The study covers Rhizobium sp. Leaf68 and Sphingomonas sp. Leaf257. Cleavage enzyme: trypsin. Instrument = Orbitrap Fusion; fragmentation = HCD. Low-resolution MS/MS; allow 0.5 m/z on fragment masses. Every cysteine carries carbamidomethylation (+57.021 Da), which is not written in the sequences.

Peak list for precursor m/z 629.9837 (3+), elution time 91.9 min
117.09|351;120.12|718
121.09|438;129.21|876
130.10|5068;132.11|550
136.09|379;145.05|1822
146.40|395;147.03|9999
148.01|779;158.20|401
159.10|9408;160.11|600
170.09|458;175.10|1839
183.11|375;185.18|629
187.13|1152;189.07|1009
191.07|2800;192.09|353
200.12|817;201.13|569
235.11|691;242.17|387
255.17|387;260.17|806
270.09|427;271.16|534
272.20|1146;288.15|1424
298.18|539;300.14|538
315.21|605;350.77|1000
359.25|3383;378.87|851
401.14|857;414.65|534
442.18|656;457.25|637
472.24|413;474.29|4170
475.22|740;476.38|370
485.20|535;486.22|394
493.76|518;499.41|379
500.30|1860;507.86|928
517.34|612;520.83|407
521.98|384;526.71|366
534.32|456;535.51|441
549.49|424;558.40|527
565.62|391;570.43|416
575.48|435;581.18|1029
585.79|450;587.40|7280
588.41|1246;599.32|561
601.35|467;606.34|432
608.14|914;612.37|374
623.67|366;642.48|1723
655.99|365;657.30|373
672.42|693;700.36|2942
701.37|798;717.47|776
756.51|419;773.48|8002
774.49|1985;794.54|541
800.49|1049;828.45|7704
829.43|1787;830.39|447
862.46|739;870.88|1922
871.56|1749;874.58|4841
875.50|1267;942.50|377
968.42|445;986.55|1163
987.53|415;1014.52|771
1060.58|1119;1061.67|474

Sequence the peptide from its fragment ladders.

The 3+ precursor at m/z 629.9837 corresponds to a neutral mass of 1886.929 Da.

y ladder as read from the C-terminus, with water plus a proton (19.018) as the base:
y1 175.10: +156.08 = R
y2 288.15: +113.05 = L/I
y3 359.25: +71.10 = A
y4 474.29: +115.04 = D
y5 587.40: +113.11 = L/I
y6 773.48: +186.08 = W
y7 874.58: +101.10 = T
y8 1060.58: +186.00 = W
Taking the last y ion from MH+ leaves 827.36 = residues left unassigned

Take a proton (1.007) as the start and read the b series from the N-terminus:
b2 272.20: +271.19 = a mass that would fit D + R
b3 401.14: +128.94 = E
b4 500.30: +99.16 = V
b6 700.36: +200.06 = a mass that would fit A + E, or L/I + S, or T + V
b7 828.45: +128.09 = K/Q
b8 1014.52: +186.07 = W

The steps fix [271.19 Da]EV[200.06 Da](K/Q)WTWLDALR, where a mass stands for residues that they leave open. Leu and Ile weigh the same, so both are written L.

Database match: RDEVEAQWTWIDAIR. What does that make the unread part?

271.19: RD, 271.128 by calculation
200.06: EA, 200.080 by calculation
Calculated mass 1886.928 Da; observed 1886.929 Da.

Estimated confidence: 99%
Ion assignments: 175.10 -> y1, 288.15 -> y2, 359.25 -> y3, 474.29 -> y4, 587.40 -> y5, 773.48 -> y6, 874.58 -> y7, 1060.58 -> y8, 272.20 -> b2, 401.14 -> b3, 500.30 -> b4, 700.36 -> b6, 350.77 -> b6²⁺, 828.45 -> b7, 1014.52 -> b8, 507.86 -> b8²⁺, 558.40 -> b9²⁺, 457.25 -> y4-NH3, 255.17 -> b2-NH3, 642.48 -> b10-H2O²⁺, 129.21 -> a1, 159.10 -> Imm-W, 475.22 -> y4 iso1, 588.41 -> y5 iso1, 701.37 -> b6 iso1, 774.49 -> y6 iso1, 829.43 -> b7 iso1, 875.50 -> y7 iso1, 1061.67 -> y8 iso1